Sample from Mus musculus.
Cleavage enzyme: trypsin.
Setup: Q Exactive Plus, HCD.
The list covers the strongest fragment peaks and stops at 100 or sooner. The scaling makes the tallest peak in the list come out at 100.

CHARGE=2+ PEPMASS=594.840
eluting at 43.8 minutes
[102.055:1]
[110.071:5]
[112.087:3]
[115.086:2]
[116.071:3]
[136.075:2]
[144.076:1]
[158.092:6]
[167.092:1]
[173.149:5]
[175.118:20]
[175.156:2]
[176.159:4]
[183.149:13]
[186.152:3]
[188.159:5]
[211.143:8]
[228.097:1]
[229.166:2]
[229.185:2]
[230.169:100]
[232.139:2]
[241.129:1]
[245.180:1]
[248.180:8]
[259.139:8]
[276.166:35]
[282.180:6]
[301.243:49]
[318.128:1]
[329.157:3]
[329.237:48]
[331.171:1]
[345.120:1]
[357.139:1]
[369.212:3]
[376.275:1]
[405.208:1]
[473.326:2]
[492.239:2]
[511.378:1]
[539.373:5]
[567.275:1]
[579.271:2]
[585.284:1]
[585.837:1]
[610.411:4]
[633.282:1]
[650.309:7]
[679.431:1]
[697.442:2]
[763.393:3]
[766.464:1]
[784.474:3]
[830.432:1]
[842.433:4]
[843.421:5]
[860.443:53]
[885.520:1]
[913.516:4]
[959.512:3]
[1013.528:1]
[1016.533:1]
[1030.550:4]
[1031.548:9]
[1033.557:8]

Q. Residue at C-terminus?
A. Arginine, written R.

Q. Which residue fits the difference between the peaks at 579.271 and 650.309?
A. The gap is 71.038, which matches alanine (A), residue mass 71.037.

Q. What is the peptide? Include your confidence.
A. (tmt)-VPIASSETR (0.99)

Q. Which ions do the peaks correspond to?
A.
  175.118 y1
  276.166 y2
  405.208 y3
  492.239 y4
  579.271 y5
  650.309 y6
  763.393 y7
  860.443 y8
  329.237 b1
  539.373 b3
  610.411 b4
  697.442 b5
  784.474 b6
  913.516 b7
  158.092 y1-NH3
  259.139 y2-NH3
  633.282 y6-NH3
  842.433 y8-H2O
  843.421 y8-NH3
  679.431 b5-H2O
  766.464 b6-H2O
  301.243 a1
  511.378 a3
  885.520 a7
  585.837 p-H2O²⁺
  183.149 int(PI-CO)
  211.143 int(PI)
  282.180 int(PIA)
  318.128 int(SET)
  369.212 int(PIAS)
  585.284 int(PIASSE)
  102.055 imm(E)
  112.087 imm(R-NH3)
  230.169 whole tag

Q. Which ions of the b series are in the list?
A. b1, b3, b4, b5, b6 and b7.